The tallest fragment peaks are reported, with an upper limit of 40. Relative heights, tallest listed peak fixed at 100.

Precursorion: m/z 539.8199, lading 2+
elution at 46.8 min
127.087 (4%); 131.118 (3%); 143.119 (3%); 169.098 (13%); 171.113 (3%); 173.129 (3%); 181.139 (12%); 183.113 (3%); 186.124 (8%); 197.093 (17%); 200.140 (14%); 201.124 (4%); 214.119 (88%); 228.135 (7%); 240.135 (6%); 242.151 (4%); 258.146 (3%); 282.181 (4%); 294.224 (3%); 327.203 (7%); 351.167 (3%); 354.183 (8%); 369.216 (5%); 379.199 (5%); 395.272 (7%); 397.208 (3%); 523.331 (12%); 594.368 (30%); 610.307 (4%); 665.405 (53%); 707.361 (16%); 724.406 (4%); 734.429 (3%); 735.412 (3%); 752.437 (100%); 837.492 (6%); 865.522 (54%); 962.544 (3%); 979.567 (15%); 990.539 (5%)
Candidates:
1) VNLSAAQTLR(+6) | 99%
Mods: a heavy SILAC label on R10; Elemental formula: C39[13C]6H81N15O15; Theoretical neutral mass: 1077.6238 Da; Precursor mass error: +1.4 ppm; Bonds covered: 9 of 9; Taxon: Homo sapiens; Neutral mass: 1077.625 Da; Order taken from the database: none
Fragment matches:
mz,ion
181.139,y1
294.224,y2
395.272,y3
523.331,y4
594.368,y5
665.405,y6
752.437,y7
865.522,y8
979.567,y9
214.119,b2
327.203,b3
734.429,y7-H2O
735.412,y7-NH3
962.544,y9-NH3
197.093,b2-NH3
397.208,b4-NH3
186.124,a2
173.129,int LS-CO
183.113,int LS-H2O
200.140,int NL-CO
201.124,int LS
228.135,int NL

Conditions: Derived from Homo sapiens. Conditions of this sample: strain: MKN-74; material: cells; health: stomach cancer; fraction: fraction 7. Enzyme: trypsin. Data were collected with HCD fragmentation on Q Exactive.